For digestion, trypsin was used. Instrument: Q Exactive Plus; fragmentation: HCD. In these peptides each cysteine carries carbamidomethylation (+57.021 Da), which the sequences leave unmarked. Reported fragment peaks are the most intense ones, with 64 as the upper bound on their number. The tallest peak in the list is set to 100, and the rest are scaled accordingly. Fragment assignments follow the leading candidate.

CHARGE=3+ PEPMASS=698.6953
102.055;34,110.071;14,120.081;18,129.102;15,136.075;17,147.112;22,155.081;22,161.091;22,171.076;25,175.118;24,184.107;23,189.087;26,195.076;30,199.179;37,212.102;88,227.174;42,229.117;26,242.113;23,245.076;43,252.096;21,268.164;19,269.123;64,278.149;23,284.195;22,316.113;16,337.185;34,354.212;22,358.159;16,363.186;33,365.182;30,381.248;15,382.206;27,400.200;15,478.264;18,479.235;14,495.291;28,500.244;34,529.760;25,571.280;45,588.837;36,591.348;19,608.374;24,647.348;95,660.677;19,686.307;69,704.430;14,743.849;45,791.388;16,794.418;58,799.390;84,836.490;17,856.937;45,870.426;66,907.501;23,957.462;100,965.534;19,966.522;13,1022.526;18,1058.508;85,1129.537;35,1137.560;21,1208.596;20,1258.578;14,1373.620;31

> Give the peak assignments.
y1 = 147.112 | y3 = 363.186 | y4 = 500.244 | y5 = 571.280 | y6 = 686.307 | y7 = 799.390 | y7^2 = 400.200 | y8 = 870.426 | y9 = 957.462 | y9^2 = 479.235 | y10 = 1058.508 | y10^2 = 529.760 | y11 = 1129.537 | y12 = 1258.578 | y13 = 1373.620 | y14^2 = 743.849 | y16^2 = 856.937 | y19^3 = 660.677 | b2 = 212.102 | b3 = 269.123 | b4 = 382.206 | b5 = 495.291 | b6 = 608.374 | b8 = 836.490 | b9 = 965.534 | y1-18 = 129.102 | y4-17^2 = 242.113 | y15-18^2 = 791.388 | b2-17 = 195.076 | b3-17 = 252.096 | b4-17 = 365.182 | b5-17 = 478.264 | b6-17 = 591.348 | b7-17 = 704.430 | a2 = 184.107 | a4 = 354.212 | int PG = 155.081 | int TS-28 = 161.091 | int TS-18 = 171.076 | int TS = 189.087 | int IL-28 = 199.179 | int IL = 227.174 | int LD = 229.117 | int DE = 245.076 | int PGI = 268.164 | int GIL = 284.195 | int DEA = 316.113 | int LDE = 358.159 | int PGIL = 381.248 | imm(E) = 102.055 | imm(H) = 110.071

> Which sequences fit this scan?
NPGILLLDEATSALDAHSEK (very high, 99%)